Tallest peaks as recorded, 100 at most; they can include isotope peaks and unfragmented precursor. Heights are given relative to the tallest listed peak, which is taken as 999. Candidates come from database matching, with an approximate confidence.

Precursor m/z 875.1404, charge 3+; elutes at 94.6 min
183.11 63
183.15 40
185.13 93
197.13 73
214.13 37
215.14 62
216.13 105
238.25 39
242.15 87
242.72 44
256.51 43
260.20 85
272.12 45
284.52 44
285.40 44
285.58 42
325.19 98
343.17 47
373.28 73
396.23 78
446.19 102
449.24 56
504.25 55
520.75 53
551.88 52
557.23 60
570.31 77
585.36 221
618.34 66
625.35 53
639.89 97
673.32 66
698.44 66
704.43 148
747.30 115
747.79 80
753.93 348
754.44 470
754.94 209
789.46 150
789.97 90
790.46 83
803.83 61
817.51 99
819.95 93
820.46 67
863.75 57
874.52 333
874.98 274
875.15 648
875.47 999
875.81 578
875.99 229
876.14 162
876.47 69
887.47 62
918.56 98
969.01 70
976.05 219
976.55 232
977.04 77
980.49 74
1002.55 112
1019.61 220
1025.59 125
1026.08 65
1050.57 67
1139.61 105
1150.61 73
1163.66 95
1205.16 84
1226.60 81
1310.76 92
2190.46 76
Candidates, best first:
* SKDDQVTVIGAGVTLHEALAAAESLK: 90%
Mods: none; Chemical formula: C113H191N31O40; Monoisotopic mass: 2622.3865 Da; Precursor error: +4.9 ppm; Share of listed intensity explained: 16%; Bonds covered: 8 of 25; Observed mass: 2622.399 Da
Fragment matches:
mz,ion
216.13,b(2)
242.15,internal IGA
260.20,y(2)
272.12,internal AAE
446.19,b(4)
557.23,b(5)-NH3
570.31,y(11)^2
618.34,y(6)
673.32,b(6)
976.05,y(20)^2
976.55,y(20)^2 iso1
977.04,y(20)^2 iso2
1002.55,y(10)
1025.59,y(21)^2
1139.61,y(11)

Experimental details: Sample origin: Mus musculus. Recorded for this sample: material: brain tryptic digest; dose: 100 ng peptide injected. Cleaved with trypsin. Instrument: Q Exactive (fragmentation by HCD).